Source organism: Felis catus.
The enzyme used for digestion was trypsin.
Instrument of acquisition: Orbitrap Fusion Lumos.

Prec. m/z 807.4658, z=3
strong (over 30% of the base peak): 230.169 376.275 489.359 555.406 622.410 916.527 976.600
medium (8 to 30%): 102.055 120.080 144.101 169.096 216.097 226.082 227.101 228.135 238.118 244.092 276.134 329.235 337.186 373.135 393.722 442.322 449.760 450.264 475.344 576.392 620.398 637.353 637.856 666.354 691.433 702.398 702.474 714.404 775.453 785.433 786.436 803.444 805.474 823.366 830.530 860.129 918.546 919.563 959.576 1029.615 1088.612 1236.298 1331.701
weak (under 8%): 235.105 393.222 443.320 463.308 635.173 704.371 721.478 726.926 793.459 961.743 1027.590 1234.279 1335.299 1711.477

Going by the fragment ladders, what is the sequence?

Precursor neutral mass is 2419.376 Da (m/z 807.4658, charge state 3+).

y series, read from the C-terminus, beginning at water plus a proton (19.018):
y1 376.275: +357.257 = K(+229.16)
y2 475.344: +99.069 = V
y3 622.410: +147.066 = F
y4 721.478: +99.068 = V
y ion 976.600: +255.122 = residues not identified by this step
The gap from the last y ion to the whole peptide (MH+) is 1443.78, which corresponds to residues not identified by this step

b ions: N-terminus first, starting mass one proton (1.007):
b1 329.235: +328.228 = V with the terminal +229.16
b2 442.322: +113.087 = L/I
b3 555.406: +113.084 = L/I
b4 702.474: +147.068 = F
b5 830.530: +128.056 = Q
b6 959.576: +129.046 = E
b7 1088.612: +129.036 = E
b9 1331.701: +243.089 = possibly D + Q, or E + N, or G + W

b 1331.701 plus y 976.600 differs from the neutral mass plus two protons by 113.09 = L/I

So far the sequence reads [TMT6plex]-VLLFQEE{243.089}L{255.122}VFVK[TMT6plex], with masses in place of the unread parts. Read L as L or I.

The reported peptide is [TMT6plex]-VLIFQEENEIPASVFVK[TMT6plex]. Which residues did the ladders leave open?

The gap of 243.089 is NE, calculated 243.086.
The gap of 255.122 is PAS, calculated 255.122.
Total: 2419.377 Da calculated, 2419.376 Da from the precursor.

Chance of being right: 0.99
Peak annotations: 102.055 immonium E | 120.080 immonium F | 169.096 PA internal | 216.097 EN-CO internal | 226.082 EN-H2O internal | 230.169 cleaved tag | 244.092 EN internal | 276.134 FQ internal | 329.235 b1 | 373.135 EEN internal | 376.275 y1 | 442.322 b2 | 475.344 y2 | 555.406 b3 | 622.410 y3 | 702.474 b4 | 721.478 y4 | 830.530 b5 | 959.576 b6 | 976.600 y7 | 1088.612 b7 | 1331.701 b9